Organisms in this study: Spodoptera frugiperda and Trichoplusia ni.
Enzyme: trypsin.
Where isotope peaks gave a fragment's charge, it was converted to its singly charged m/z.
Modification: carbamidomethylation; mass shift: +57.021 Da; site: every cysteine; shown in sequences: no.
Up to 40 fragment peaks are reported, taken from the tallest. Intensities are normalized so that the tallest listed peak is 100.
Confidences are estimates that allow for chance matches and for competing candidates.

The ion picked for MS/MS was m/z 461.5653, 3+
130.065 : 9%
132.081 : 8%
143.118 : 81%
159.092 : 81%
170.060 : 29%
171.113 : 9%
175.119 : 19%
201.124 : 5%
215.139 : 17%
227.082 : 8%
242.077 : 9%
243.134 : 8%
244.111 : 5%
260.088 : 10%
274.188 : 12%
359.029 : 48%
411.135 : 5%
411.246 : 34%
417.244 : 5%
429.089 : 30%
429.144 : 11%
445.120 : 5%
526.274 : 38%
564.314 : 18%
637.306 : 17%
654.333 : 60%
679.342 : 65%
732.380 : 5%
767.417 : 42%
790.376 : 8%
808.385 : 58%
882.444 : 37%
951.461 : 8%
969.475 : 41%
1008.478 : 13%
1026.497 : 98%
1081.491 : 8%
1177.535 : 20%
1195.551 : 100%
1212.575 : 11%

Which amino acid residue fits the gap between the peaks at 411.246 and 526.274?
It works out to 115.028, which fits aspartate (D) (residue mass 115.027).

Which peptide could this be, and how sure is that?
#1 GIWGSDLQDHVR (0.99)

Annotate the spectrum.
mz,ion
143.12,a2
159.09,imm(W)
171.11,b2
175.12,y1
242.08,GSD-18 internal
260.09,GSD internal
274.19,y2
411.25,y3
526.27,y4
637.31,y5-17
654.33,y5
767.42,y6
882.44,y7
951.46,y8-18
969.48,y8
1008.48,y9-18
1026.50,y9
1195.55,y10-17
1212.58,y10

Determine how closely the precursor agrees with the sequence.
Compared with the calculated m/z (461.5652), the error amounts to +0.2 ppm.

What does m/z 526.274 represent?
The ion observed at m/z 526.274 is y4. It represents the last 4 residues (DHVR), charge 1+.